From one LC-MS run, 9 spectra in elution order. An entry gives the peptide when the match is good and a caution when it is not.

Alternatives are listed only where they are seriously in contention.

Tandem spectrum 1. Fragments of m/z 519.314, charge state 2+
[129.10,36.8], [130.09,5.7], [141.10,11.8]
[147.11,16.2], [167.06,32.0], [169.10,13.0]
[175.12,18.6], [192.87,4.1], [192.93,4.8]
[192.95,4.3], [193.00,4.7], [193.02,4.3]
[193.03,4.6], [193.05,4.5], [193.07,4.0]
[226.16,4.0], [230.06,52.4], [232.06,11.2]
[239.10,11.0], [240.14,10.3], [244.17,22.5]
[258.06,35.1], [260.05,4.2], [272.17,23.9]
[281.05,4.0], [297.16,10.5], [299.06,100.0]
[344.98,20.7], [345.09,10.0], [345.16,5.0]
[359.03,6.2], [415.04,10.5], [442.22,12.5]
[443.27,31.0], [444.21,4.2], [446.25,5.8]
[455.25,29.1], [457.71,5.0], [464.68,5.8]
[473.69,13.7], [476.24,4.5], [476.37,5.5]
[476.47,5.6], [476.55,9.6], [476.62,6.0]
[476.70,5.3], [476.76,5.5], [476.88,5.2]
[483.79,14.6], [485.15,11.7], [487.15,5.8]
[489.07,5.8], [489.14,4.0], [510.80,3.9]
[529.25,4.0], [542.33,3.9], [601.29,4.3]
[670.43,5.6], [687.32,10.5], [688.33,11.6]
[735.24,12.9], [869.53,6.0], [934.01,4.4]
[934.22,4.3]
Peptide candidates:
1. APAQKVPAQK - firm, 99%
Peak assignments: 129.10 is y_1-H2O, 130.09 is y_1-NH3, 141.10 is a_2, 147.11 is y_1, 169.10 is b_2, 240.14 is b_3, 443.27 is y_4, 483.79 is y_9++, 510.80 is precursor-NH3++, 542.33 is y_5, 670.43 is y_6, 869.53 is y_8

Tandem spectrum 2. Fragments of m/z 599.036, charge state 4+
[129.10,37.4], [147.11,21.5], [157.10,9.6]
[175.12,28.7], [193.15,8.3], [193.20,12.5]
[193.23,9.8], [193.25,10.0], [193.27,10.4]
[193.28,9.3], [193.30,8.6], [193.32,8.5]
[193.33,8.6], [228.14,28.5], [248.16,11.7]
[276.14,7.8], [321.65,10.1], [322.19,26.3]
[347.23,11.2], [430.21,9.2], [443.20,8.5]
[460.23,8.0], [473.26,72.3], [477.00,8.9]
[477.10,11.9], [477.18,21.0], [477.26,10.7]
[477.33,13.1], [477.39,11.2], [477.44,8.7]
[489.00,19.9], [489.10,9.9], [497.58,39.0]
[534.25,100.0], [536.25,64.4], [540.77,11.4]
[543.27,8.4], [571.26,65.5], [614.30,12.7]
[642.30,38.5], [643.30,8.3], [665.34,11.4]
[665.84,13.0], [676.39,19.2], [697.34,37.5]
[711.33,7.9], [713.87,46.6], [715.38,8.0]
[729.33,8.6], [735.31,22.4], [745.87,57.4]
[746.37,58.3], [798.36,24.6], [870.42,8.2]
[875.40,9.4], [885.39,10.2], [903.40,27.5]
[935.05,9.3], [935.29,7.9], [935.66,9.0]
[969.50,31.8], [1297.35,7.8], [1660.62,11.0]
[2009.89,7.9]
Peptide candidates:
1. RNDGQASSSPPSESM(ox)GQAKDSIK - good, 90%
Peak assignments: 129.10 is y_1-H2O, 147.11 is y_1, 321.65 is b_6++, 322.19 is y_6-H2O++, 347.23 is y_3, 443.20 is b_4, 497.58 is y_14+++, 540.77 is y_10++, 543.27 is a_5, 571.26 is b_5, 642.30 is b_6, 665.34 is y_13-CH4SO++, 665.84 is y_13-CH4SO++ isotope, 697.34 is y_13++, 711.33 is b_7-H2O, 713.87 is y_14-CH4SO++, 729.33 is b_7, 745.87 is y_14++, 746.37 is y_14++ isotope, 798.36 is b_8-H2O, 875.40 is a_9, 885.39 is b_9-H2O, 903.40 is b_9

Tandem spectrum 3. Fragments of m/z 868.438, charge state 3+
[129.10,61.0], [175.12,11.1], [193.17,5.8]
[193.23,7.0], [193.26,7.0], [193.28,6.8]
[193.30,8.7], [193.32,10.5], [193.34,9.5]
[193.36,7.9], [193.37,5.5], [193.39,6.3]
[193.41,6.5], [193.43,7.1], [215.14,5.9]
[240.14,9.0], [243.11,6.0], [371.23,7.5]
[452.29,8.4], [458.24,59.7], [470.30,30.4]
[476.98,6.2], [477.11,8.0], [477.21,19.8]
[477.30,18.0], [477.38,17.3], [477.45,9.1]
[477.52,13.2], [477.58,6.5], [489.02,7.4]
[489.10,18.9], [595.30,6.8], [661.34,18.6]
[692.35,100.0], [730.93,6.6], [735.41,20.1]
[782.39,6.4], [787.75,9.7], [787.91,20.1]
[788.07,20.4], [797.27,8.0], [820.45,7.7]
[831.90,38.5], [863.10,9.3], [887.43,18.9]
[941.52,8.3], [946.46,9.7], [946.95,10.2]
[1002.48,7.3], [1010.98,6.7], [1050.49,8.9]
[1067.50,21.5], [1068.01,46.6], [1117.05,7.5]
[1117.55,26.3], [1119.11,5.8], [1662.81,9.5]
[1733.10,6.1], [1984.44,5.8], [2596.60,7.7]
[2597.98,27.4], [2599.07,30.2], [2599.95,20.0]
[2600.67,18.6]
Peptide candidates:
1. LEKVNQTQPEDTSGQQKPHPGER - good, 90%
Peak assignments: 175.12 is y_1, 215.14 is a_2, 371.23 is b_3, 452.29 is b_4-H2O, 458.24 is y_4, 470.30 is b_4, 595.30 is y_5, 661.34 is y_12++, 692.35 is y_6, 820.45 is y_7, 831.90 is y_15++, 941.52 is b_8, 946.46 is y_17++, 1067.50 is y_19++, 1068.01 is y_19++ isotope, 1117.05 is y_20++, 1662.81 is y_15

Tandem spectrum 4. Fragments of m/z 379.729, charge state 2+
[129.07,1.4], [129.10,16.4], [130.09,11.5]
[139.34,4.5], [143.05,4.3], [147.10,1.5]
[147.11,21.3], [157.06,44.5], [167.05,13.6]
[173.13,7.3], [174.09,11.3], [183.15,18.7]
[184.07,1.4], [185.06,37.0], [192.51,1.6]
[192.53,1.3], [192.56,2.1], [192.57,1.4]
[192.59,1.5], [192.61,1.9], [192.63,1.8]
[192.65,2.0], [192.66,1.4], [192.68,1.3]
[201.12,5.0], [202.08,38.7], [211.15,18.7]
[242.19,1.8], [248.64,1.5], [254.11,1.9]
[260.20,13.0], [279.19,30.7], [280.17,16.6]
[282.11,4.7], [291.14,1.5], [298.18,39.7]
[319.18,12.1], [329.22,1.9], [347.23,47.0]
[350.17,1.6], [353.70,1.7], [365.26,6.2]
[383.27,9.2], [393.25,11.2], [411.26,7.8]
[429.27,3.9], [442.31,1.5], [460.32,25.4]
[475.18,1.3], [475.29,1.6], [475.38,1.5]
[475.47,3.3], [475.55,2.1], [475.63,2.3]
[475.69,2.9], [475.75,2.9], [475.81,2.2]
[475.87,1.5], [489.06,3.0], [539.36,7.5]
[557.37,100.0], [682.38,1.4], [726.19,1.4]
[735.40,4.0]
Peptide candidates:
1. SNPLSLK - good, 90%
Peak assignments: 129.10 is y_1-H2O, 130.09 is y_1-NH3, 147.11 is y_1, 173.13 is int LS-CO, 174.09 is a_2, 183.15 is int PL-CO, 184.07 is b_2-H2O, 185.06 is b_2-NH3, 201.12 is int LS, 202.08 is b_2, 211.15 is int PL, 242.19 is y_2-H2O, 260.20 is y_2, 279.19 is y_5++, 280.17 is int PLS-H2O, 282.11 is b_3-NH3, 298.18 is int PLS, 329.22 is y_3-H2O, 347.23 is y_3, 411.26 is int PLSL, 442.31 is y_4-H2O, 460.32 is y_4, 539.36 is y_5-H2O, 557.37 is y_5

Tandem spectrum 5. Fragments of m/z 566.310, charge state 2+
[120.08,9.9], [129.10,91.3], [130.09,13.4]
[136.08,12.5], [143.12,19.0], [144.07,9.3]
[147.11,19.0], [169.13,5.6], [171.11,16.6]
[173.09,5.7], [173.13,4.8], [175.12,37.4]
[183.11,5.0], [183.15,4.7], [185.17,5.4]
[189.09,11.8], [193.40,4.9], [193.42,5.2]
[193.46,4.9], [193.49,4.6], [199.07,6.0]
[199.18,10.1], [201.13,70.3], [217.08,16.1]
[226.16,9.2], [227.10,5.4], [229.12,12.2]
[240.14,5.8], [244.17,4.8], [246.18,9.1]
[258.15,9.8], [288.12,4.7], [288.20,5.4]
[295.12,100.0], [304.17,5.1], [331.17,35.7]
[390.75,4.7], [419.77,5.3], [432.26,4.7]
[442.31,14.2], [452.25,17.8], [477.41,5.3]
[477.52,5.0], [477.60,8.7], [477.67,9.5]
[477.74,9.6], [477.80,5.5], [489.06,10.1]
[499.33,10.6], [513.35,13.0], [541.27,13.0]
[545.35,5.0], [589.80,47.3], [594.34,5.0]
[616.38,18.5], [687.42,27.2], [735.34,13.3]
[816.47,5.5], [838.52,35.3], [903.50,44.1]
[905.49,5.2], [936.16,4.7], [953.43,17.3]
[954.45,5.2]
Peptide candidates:
1. DISEAALKER - firm, 99%
Peak assignments: 175.12 is y_1, 201.13 is a_2, 229.12 is b_2, 288.12 is int SEA, 304.17 is y_2, 432.26 is y_3, 452.25 is y_8++, 545.35 is y_4, 616.38 is y_5, 687.42 is y_6, 816.47 is y_7, 903.50 is y_8

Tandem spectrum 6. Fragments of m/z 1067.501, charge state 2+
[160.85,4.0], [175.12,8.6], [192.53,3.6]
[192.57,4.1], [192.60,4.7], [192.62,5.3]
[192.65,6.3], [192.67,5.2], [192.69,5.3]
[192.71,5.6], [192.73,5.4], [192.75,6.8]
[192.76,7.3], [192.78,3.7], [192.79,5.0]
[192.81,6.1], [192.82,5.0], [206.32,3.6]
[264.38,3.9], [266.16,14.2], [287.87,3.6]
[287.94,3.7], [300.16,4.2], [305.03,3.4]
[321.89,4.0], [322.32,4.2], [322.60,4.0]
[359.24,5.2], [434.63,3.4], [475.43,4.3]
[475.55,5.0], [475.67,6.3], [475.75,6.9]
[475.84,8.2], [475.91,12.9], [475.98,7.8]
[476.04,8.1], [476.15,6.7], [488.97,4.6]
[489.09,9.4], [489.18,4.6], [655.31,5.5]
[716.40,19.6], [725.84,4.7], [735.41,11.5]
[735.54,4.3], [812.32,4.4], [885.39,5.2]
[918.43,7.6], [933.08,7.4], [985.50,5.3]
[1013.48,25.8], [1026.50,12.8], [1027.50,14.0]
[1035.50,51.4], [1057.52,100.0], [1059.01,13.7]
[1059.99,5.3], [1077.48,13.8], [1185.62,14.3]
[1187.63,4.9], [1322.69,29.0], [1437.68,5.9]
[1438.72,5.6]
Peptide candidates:
1. ALDM(ox)SYDHKPEDEVELAR - good, 90%
Peak assignments: 175.12 is y_1, 300.16 is b_3, 359.24 is y_3, 716.40 is y_6, 812.32 is b_7, 1013.48 is b_9-CH4SO, 1035.50 is precursor-CH4SO++, 1057.52 is y_9, 1077.48 is b_9, 1185.62 is y_10, 1322.69 is y_11, 1437.68 is y_12

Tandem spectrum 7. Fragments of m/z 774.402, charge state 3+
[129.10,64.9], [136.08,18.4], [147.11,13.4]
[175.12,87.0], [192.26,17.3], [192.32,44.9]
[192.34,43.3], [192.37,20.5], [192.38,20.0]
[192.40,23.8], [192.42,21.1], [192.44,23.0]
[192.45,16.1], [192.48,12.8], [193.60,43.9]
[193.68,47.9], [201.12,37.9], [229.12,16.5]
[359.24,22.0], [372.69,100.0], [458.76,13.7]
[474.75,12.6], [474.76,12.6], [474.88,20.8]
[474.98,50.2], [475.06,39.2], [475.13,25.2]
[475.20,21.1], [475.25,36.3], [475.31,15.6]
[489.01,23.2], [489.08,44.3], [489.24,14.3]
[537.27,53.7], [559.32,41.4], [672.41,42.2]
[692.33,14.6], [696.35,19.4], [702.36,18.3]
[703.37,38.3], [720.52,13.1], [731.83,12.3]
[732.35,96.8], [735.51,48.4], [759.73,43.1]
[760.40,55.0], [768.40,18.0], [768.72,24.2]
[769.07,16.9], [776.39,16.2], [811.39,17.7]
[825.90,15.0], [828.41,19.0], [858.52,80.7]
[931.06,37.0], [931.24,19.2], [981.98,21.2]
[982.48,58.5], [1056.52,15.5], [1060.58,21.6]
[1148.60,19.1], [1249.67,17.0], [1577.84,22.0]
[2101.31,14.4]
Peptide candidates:
1. SQTRRDTVETSSDSVIAEIAR - good, 90%
Peak assignments: 175.12 is y_1, 359.24 is y_3, 372.69 is b_6++, 537.27 is b_9++, 559.32 is y_5, 672.41 is y_6, 732.35 is b_13++, 768.40 is precursor-H2O+++, 768.72 is precursor-NH3+++, 828.41 is b_7-NH3, 858.52 is y_8, 981.98 is b_18++, 1056.52 is b_9-NH3, 1060.58 is y_10, 1577.84 is y_15

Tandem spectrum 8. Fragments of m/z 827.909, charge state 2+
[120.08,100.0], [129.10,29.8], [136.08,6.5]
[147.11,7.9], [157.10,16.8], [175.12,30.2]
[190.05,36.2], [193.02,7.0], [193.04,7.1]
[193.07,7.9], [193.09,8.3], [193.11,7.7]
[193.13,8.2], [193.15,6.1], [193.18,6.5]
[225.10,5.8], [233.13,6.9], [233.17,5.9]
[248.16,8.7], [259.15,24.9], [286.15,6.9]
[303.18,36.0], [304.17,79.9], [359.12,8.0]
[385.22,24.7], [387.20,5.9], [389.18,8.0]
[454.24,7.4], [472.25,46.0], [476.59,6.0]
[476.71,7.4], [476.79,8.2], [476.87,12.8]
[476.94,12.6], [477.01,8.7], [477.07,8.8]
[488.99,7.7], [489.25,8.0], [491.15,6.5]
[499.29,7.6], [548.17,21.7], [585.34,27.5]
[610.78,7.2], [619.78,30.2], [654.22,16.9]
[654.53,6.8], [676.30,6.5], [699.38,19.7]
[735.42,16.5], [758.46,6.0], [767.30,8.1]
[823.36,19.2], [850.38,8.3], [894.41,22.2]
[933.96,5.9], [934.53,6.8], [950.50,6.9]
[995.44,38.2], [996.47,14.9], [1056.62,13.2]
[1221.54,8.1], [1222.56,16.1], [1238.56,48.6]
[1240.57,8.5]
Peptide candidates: unidentified

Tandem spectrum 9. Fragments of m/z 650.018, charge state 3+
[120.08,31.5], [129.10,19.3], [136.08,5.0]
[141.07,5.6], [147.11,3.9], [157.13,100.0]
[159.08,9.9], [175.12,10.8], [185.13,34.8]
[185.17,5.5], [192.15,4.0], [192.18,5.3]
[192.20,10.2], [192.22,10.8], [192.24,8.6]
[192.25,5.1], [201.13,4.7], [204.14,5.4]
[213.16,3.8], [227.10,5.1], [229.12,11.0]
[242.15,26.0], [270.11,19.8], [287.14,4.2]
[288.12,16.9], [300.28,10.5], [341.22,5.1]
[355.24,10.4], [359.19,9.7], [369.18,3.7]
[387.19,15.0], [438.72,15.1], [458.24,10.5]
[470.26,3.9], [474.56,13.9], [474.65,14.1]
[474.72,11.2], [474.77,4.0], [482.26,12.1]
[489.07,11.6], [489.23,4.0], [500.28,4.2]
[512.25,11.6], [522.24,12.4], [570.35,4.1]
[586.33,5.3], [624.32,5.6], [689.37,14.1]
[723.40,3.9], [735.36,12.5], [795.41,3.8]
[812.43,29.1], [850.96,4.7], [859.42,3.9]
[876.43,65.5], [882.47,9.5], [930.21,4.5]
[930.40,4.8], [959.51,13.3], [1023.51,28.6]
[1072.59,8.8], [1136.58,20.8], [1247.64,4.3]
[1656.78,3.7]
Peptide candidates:
1. ALGTEVIQLFPEKGNM(ox)GK - firm, 99%
Peak assignments: 120.08 is imm F, 129.10 is y_1-H2O, 141.07 is int GT-H2O, 147.11 is y_1, 157.13 is a_2, 159.08 is int GT, 185.13 is b_2, 185.17 is int VI-CO, 201.13 is int EV-CO, 204.14 is y_2, 213.16 is int VI, 227.10 is int PE, 229.12 is int EV, 242.15 is b_3, 270.11 is int GTE-H2O, 288.12 is int GTE, 341.22 is int VIQ, 355.24 is int IQL, 387.19 is int GTEV, 438.72 is y_8++, 458.24 is y_5-CH4SO, 512.25 is y_9++, 522.24 is y_5, 586.33 is y_6-CH4SO, 624.32 is y_11-NH3++, 689.37 is y_12++, 795.41 is b_8-NH3, 812.43 is y_8-CH4SO, 859.42 is y_8-NH3, 876.43 is y_8, 882.47 is y_16++, 1023.51 is y_9, 1072.59 is b_10, 1136.58 is y_10, 1247.64 is y_11-NH3

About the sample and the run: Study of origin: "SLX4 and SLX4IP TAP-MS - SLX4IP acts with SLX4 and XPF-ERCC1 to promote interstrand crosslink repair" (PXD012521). The sample comes from Homo sapiens. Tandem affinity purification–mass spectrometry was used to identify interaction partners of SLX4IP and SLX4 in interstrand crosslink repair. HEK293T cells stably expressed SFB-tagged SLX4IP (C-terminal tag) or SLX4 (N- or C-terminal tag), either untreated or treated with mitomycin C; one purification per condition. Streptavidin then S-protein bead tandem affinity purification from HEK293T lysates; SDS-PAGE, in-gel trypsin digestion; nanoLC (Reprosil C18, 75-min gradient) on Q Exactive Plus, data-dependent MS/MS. Experimental condition: strain: HEK293T; material: cells; genotype: stable expression of C-terminal SFB-tagged SLX4IP; treatment: mitomycin C; dose: 100 ng/ml; time: 24 h; extract: tandem affinity purification (streptavidin and S-protein beads). Digestion enzyme: trypsin. Peptides were fragmented with HCD.